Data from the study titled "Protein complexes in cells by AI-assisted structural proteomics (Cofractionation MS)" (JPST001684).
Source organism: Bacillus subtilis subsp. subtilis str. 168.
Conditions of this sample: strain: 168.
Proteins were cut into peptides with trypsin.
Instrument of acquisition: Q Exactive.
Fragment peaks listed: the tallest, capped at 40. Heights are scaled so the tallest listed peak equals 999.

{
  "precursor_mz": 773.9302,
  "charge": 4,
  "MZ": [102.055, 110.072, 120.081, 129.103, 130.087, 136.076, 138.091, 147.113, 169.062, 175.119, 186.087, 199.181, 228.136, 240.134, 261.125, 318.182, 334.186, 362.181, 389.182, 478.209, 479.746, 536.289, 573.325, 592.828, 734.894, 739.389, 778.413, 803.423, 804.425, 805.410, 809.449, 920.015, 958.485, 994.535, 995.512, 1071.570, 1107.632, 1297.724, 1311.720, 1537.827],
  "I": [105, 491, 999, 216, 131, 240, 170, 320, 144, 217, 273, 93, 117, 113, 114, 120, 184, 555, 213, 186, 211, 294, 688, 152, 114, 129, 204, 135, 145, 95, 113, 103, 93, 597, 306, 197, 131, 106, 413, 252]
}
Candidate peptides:
1. (-17.03)-QLHPGRTANILLNGSLIGFIGQVHPSLEK - 99%
Mass error: -0.5 ppm
Bonds covered: 14 of 28
From protein: Phenylalanine--tRNA ligase beta subunit (pheT, P17922)
Position in protein: 651-679
Residues whose order the peaks leave open: Q1-H3, P4-N9, N13-G14, G21-Q22, V23-H24, P25-E28
Matched peaks: 147.113 -> y1 | 573.325 -> y5 | 809.449 -> y7 | 994.535 -> y9 | 1107.632 -> y10 | 1311.720 -> y12 | 362.181 -> b3 | 958.485 -> b9 | 479.746 -> b9^2 | 1071.570 -> b10 | 536.289 -> b10^2 | 592.828 -> b11^2 | 1297.724 -> b12 | 734.894 -> b14^2 | 778.413 -> b15^2 | 920.015 -> b18^2 | 129.103 -> y1-H2O | 130.087 -> y1-NH3 | 1537.827 -> b15-H2O | 334.186 -> a3 | 186.087 -> internal AN | 228.136 -> internal NI | 318.182 -> internal IGF | 102.055 -> immonium E | 110.072 -> immonium H | 120.081 -> immonium F